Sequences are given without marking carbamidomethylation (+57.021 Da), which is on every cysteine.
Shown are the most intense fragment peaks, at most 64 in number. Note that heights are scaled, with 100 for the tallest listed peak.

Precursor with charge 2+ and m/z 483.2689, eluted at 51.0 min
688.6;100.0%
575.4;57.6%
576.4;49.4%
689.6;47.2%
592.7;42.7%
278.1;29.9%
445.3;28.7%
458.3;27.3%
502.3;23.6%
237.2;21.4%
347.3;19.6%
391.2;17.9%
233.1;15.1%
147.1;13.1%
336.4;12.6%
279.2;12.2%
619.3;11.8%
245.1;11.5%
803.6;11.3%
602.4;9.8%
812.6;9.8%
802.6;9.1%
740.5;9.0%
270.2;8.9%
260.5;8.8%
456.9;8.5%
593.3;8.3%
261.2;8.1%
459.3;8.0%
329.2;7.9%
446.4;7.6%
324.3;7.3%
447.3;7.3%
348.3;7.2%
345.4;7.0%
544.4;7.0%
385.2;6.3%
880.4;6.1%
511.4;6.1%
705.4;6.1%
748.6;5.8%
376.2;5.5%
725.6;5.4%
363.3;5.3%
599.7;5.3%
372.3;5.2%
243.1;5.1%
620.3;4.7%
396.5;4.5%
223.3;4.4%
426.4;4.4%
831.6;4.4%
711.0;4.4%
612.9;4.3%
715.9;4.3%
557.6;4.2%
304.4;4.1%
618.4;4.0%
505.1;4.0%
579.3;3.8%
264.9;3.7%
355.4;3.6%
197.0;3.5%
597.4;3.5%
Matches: {"YNLVESLK": 0.99}
Calculated mass: 964.5229 Da
Intensity explained: 45%
Bonds covered: 6 of 7
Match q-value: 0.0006
Protein's organism: Homo sapiens
Neutral mass: 964.523 Da
Peptide ends: one end was not made by the enzyme
Order not shown by the fragments: V4-E5
Explained peaks: 688.6 is y6, 575.4 is y5, 689.6 is y6 iso1, 278.1 is b2, 458.3 is y4-H2O, 347.3 is y3, 391.2 is b3, 147.1 is y1, 619.3 is b5, 602.4 is b5-NH3, 802.6 is y7, 260.5 is y2, 261.2 is b2-NH3, 363.3 is a3, 620.3 is b5 iso1

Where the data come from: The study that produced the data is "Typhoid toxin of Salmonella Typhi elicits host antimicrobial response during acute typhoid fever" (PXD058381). The analysed material came from Homo sapiens. Experimental condition: material: blood plasma, immunodepleted of 14 abundant proteins. Proteolysis: trypsin. Which instrument and fragmentation? LTQ Orbitrap Elite and CID. Fragment tolerance: 0.5 m/z.